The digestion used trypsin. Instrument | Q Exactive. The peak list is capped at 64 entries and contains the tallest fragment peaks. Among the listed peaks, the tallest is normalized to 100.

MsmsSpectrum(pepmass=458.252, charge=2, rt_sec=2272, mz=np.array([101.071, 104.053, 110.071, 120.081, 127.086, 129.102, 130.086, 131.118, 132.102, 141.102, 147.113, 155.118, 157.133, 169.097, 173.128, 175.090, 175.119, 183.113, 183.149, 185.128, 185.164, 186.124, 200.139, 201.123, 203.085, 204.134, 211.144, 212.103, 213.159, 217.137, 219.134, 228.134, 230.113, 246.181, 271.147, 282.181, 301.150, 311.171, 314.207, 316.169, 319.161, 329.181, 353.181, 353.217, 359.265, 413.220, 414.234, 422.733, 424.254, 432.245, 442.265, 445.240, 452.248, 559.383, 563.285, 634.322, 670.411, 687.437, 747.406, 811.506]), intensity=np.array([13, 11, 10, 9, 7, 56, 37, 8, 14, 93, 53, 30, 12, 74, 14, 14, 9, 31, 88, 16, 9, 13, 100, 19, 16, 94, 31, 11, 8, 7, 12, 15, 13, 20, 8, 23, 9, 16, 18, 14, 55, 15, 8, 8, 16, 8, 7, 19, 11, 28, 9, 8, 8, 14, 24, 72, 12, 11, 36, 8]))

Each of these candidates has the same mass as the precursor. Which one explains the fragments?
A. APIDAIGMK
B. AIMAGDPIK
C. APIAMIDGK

C fits best. Matched b and y ions by option: 6 for A, 4 for B and 11 for C.

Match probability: 0.99
Annotation: {"147.11": "y(1)", "204.13": "y(2)", "319.16": "y(3)", "432.25": "y(4)", "563.29": "y(5)", "634.32": "y(6)", "747.41": "y(7)", "422.73": "y(8)²⁺", "169.10": "b(2)", "282.18": "b(3)", "353.22": "b(4)", "129.10": "y(1)-H2O", "130.09": "y(1)-NH3", "186.12": "y(2)-H2O", "301.15": "y(3)-H2O", "414.23": "y(4)-H2O", "141.10": "a(2)", "157.13": "internal IA-CO", "175.09": "internal AM-CO", "183.15": "internal PI-CO", "185.13": "internal IA", "203.09": "internal AM", "211.14": "internal PI", "316.17": "internal IAM", "413.22": "internal PIAM", "104.05": "imm(M)"}